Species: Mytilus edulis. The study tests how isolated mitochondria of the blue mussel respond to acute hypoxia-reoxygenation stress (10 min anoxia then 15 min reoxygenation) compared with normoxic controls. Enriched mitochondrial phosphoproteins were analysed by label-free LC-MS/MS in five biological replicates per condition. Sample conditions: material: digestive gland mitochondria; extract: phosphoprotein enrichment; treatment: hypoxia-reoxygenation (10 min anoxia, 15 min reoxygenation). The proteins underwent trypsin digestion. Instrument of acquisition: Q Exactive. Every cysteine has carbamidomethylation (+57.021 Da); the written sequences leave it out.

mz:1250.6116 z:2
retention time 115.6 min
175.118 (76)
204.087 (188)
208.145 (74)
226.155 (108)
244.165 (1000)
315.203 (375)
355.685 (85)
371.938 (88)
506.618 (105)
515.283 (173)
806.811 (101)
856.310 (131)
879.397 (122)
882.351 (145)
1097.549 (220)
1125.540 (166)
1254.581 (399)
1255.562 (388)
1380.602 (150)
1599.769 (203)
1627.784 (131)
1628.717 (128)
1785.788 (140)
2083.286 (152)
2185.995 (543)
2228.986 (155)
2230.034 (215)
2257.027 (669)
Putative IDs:
#1 FRDMLSEFVEGSTQTGTVAEAPK - 90%
Formula: C108H170N28O38S
Calculated monoisotopic mass: 2499.1952 Da
Precursor mass error: +5.4 ppm
Protein's organism: Mytilus edulis
Precursor neutral mass: 2499.209 Da
Ion assignments: {"244.17": "y2", "2257.03": "b21", "2186.00": "b20", "1254.58": "b10", "315.20": "y3", "515.28": "y5", "1125.54": "b9", "1380.60": "b12-H2O", "1785.79": "b16", "879.40": "b7", "226.16": "y2-H2O"}